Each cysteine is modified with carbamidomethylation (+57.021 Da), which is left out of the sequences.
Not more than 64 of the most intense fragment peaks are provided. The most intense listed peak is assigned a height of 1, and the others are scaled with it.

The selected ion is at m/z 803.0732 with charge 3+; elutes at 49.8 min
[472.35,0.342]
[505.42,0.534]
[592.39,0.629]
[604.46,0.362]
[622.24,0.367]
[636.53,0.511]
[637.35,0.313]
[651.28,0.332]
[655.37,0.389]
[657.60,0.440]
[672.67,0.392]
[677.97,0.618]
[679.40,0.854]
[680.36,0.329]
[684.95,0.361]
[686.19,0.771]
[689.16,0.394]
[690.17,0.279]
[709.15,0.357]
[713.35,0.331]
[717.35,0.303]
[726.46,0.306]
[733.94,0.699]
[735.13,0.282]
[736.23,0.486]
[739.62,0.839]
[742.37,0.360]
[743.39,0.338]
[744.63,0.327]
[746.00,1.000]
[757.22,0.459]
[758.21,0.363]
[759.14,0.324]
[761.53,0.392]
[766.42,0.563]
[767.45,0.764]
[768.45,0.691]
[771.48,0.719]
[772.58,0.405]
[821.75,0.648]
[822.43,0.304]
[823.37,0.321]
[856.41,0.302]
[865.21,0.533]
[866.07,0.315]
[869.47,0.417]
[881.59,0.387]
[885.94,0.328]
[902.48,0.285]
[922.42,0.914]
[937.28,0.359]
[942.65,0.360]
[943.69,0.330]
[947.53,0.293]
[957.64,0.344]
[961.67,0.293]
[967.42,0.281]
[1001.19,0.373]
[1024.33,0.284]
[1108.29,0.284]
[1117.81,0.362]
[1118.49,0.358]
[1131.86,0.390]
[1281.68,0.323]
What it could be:
1. ATPTAAAASVTSTAAAAAGVSSSGSSVR: fairly high
Modified residues: none
Calculated monoisotopic mass: 2406.1987 Da
Mass error: -0.4 ppm
Explained intensity: 27%
Cleavages seen: 11 of 27
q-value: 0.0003
Observed mass: 2406.198 Da
Explained peaks:
505.42  y5
592.39  y6
679.40  y7
766.42  y8
922.42  y10
1118.49  y26(2+)
655.37  b8
742.37  b9
942.65  b11
672.67  b16(2+)
821.75  b20(2+)
865.21  b21(2+)
1024.33  b25(2+)
1108.29  b27-H2O(2+)
680.36  y7 isotope

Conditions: The biological source of the sample is Trypanosoma cruzi Dm28c. Proteolysis was carried out with trypsin. Run on LTQ Orbitrap XL ETD. Fragment masses are of low resolution, good to about 0.5 m/z.